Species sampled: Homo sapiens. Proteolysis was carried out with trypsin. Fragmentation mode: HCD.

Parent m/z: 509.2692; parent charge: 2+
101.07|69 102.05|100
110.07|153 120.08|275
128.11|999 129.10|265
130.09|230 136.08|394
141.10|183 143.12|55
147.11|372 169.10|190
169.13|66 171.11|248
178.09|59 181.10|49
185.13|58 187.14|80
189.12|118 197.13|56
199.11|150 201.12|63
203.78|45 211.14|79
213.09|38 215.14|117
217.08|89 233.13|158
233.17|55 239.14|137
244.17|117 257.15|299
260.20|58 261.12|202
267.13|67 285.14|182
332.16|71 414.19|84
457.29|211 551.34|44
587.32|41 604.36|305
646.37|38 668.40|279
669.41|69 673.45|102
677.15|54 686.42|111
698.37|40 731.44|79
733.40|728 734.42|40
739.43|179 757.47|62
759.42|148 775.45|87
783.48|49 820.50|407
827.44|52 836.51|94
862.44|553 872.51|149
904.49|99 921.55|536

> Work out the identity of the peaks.
y1 (147.11); y2 (244.17); y4 (457.29); y5 (604.36); y6 (733.40); y7 (862.44); b2 (285.14); b3 (414.19); y1-H2O (129.10); y1-NH3 (130.09); b2-H2O (267.13); a1 (128.11); a2 (257.15); imm E (102.05); imm F (120.08)

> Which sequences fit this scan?
* (ac)-LEEFGRPK | confident, 99%

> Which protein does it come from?
Guanine nucleotide exchange factor VAV2 (VAV2, P52735), residues 400 to 407.

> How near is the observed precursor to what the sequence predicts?
The m/z calculates to 509.2718, so the error is -5.2 ppm.